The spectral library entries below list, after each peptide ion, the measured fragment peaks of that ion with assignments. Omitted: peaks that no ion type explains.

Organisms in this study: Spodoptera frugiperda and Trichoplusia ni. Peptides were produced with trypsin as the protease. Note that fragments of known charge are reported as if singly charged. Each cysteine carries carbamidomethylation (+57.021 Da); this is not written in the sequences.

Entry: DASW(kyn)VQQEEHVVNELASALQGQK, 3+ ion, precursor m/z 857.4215
110.072 67 H immonium
129.102 47 y1-H2O+
147.113 46 y1+
159.076 73 a2+
187.071 74 b2+
228.133 22 int. VQ
244.093 66 int. NE
250.119 23 int. SW(kyn)-CO
274.103 30 b3+
278.113 100 int. SW(kyn)
332.192 50 y3+
343.161 50 int. VNE
357.176 32 int. NEL
460.250 30 y4+
464.179 31 b4+
573.339 23 y5+
644.371 23 y6+
731.402 62 y7+
802.443 70 y8+
915.527 40 y9+
1158.610 38 y11+
1257.671 21 y12+
1990.985 36 y18-NH3+
Estimated confidence: probable

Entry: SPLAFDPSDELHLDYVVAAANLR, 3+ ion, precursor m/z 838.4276
110.071 36 H immonium
120.081 34 F immonium
136.075 11 Y immonium
157.097 61 a2+
157.133 9 int. LA-CO
175.119 20 y1+
183.149 25 int. PL-CO
185.092 67 b2+
185.127 8 int. LA
211.144 20 int. PL
251.150 12 int. LH
280.165 34 b3-H2O+
282.181 16 int. PLA
298.176 67 b3+
300.119 14 int. DPS
341.217 11 a4+
369.213 40 b4+
429.161 19 int. PSDE
473.283 9 y4+
542.245 12 int. PSDEL
615.357 34 y6+
679.303 20 int. PSDELH
714.425 40 y7+
813.494 25 y8+
976.557 47 y9+
1091.583 82 y10+
1204.667 75 y11+
1341.725 80 y12+
1454.813 11 y13+
1864.944 12 y17-H2O+
1882.964 100 y17+
1997.996 14 y18+
2145.062 13 y19+
2216.093 14 y20+
Estimated confidence: confident